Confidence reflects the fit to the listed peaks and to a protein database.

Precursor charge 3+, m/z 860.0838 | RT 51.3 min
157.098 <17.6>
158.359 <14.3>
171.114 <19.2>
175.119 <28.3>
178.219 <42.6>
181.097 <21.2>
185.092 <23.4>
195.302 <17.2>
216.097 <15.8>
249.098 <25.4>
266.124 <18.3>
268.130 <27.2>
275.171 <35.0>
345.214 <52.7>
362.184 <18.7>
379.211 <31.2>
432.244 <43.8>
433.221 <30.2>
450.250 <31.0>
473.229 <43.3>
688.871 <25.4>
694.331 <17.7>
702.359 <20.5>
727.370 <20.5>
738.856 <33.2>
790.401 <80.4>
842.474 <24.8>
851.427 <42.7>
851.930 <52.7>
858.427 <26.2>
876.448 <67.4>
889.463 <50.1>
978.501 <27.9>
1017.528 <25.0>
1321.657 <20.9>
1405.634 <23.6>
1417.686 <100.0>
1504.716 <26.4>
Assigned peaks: y3 +PTK = 345.21; y4 +S = 432.24; y8 = 790.40; y9 +V = 889.46; y10 +Q = 1017.53; y14 = 1417.69; y15 +S = 1504.72; b2 +QH = 266.12; b3 +L = 379.21; b4 +A = 450.25; b8 = 876.45; b2-NH3 = 249.10; b3-NH3 = 362.18; b4-NH3 = 433.22; b8-H2O = 858.43; VG internal = 157.10; SP internal = 185.09
Proposed peptide: QHLAPPTMPTSPSSEQVGEATSPTK
Reliability: fairly high, 90%
Other candidates: none found
Theoretical neutral mass: 2577.2381 Da; Precursor mass error: -3.3 ppm; Intensity explained: 54%; Measured neutral mass: 2577.230 Da

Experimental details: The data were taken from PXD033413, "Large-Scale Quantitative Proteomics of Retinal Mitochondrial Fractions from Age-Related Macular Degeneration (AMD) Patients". The sample was sourced from Homo sapiens. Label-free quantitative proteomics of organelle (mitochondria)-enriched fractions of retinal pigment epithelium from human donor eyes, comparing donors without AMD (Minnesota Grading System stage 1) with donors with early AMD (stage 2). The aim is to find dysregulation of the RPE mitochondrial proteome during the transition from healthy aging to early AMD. The sample: material: retinal pigment epithelium, organelle-enriched fraction; clinical group: early AMD (Minnesota Grading System stage 2). The enzyme used for digestion was trypsin. Instrument used: Orbitrap Fusion Lumos.